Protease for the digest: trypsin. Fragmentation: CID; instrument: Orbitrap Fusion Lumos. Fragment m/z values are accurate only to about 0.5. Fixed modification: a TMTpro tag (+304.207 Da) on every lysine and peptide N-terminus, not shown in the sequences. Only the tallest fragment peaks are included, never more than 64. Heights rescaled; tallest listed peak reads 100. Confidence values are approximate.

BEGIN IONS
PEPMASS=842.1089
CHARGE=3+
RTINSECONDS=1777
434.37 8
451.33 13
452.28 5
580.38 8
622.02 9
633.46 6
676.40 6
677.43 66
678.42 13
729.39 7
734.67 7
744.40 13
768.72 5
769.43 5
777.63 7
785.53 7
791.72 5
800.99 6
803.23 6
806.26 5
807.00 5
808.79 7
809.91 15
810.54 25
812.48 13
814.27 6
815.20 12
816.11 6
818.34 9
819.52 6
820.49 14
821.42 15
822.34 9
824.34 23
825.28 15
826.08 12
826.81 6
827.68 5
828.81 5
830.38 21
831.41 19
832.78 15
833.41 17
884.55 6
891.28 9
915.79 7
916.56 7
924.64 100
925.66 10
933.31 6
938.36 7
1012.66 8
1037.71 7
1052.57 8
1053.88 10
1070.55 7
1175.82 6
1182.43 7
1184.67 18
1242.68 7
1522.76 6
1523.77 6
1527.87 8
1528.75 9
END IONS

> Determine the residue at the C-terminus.
Lysine, i.e. K.

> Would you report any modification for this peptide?
No modification to report.

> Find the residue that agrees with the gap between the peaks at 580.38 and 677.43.
The two peaks differ by 97.05; this matches proline (P), residue mass 97.05.

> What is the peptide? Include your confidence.
- EPNVSPSQVTENNFPEK, probability 99%

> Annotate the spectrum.
451.33 [y1], 452.28 [y1 isotope], 580.38 [y2], 622.02 [b9++], 677.43 [y3], 678.42 [y3 isotope], 744.40 [b4], 824.34 [y4], 825.28 [y4 isotope], 891.28 [y13++], 924.64 [b14++], 938.36 [y5], 1052.57 [y6], 1242.68 [b9]

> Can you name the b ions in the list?
b4, b9 and b14.

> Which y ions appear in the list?
y1, y2, y3, y4, y5, y6 and y13.